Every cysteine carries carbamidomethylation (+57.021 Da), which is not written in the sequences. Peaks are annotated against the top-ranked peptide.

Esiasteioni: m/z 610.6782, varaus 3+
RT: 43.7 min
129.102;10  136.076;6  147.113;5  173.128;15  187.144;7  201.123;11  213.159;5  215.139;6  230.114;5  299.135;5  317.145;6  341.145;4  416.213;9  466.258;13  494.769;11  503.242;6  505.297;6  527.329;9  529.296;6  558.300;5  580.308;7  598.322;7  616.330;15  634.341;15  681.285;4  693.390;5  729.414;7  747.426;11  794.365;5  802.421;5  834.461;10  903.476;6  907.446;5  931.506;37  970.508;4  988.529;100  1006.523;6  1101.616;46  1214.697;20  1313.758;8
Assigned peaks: y1 +K at 147.113, y4 +ETK at 505.297, y5 +E at 634.341, y6 +I at 747.426, y7 +S at 834.461, y8 +P at 931.506, y8(2+) at 466.258, y9 +G at 988.529, y9(2+) at 494.769, y10 +I at 1101.616, y11 +L at 1214.697, y12 +V at 1313.758, b2 +LS at 201.123, b6 at 616.330, b7 +L at 729.414, y1-H2O at 129.102, b6-H2O at 598.322, a2 at 173.128, int. VL at 213.159, int. TQ at 230.114, int. STQ-H2O at 299.135, int. STQ at 317.145, int. STQV at 416.213
Top hit: LSSTQVLIGPSIEETKK
Posterior probability: 0.99
Modified residues: none | Elemental formula: C80H140N20O28 | Theoretical neutral mass: 1829.0146 Da | Explained intensity: 80% | Species: Sordaria macrospora

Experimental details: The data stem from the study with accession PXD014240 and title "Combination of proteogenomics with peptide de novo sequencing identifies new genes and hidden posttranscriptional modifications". Species: Sordaria macrospora. Recorded for this sample: strain: R19027 (wild type); genotype: wild type; genome: PRJNA391581; material: mycelium; time: 7 days; medium: BMM liquid medium; method: trypsin digestion, pH 8. Digestion: trypsin.